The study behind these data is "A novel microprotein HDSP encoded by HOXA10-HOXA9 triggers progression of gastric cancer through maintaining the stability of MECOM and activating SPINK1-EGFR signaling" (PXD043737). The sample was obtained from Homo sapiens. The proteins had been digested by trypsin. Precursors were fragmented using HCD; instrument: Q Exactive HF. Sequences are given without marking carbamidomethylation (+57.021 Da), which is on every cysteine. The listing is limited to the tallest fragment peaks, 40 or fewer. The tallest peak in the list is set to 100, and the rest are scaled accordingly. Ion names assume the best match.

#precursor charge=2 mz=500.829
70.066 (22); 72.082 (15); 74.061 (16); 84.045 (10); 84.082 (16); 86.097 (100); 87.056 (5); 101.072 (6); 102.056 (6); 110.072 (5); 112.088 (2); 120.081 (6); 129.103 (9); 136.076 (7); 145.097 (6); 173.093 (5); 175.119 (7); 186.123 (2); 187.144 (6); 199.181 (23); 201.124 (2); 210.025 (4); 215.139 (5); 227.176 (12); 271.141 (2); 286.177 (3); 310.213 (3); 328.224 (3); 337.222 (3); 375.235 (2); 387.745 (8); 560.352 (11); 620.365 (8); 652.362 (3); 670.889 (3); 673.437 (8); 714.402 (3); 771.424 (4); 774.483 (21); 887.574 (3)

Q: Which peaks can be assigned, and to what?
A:
175.119	y1
375.235	y3
560.352	y5
673.437	y6
337.222	y6++
774.483	y7
387.745	y7++
887.574	y8
227.176	b2
328.224	b3
310.213	b3-H2O
199.181	a2
186.123	internal GK
187.144	internal LT-CO
201.124	internal LS
215.139	internal LT
74.061	imm T
84.082	imm K-NH3
86.097	imm L/I
112.088	imm R-NH3

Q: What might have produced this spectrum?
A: ILTLGKLSR [near certain]

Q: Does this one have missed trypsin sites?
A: Yes, 1; the enzyme did not cut after K6.

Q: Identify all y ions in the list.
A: y1, y3, y5, y6, y7 and y8.

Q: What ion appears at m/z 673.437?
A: m/z 673.437 is due to y6, that is, the last 6 residues (LGKLSR), charge 1+.